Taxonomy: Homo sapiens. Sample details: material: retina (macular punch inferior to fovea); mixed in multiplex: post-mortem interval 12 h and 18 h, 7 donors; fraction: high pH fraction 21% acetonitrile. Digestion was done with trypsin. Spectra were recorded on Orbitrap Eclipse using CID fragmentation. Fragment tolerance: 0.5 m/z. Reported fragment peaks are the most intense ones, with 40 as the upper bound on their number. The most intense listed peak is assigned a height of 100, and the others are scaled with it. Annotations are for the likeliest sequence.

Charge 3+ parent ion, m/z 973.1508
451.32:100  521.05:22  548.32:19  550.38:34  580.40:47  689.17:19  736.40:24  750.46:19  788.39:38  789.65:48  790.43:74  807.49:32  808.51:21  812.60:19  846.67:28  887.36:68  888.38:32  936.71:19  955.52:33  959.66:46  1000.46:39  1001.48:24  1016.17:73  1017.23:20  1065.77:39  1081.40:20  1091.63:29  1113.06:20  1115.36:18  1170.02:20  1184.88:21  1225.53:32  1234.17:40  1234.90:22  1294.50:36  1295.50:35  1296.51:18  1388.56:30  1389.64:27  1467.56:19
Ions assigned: y1 451.32; y2 580.40; y4 750.46; y5 807.49; y8 1225.53; y12++ 812.60; b9 1294.50; b12++ 790.43; b18++ 1113.06; b19++ 1170.02; b20++ 1234.17; y5 13C 808.51; b9 13C 1295.50
Potential peptides: {"[TMTpro]-MAEDEAETIGN[Deamidated]LIEEC[Carbamidomethyl]GGLEK[TMTpro]": "tentative, 60%"}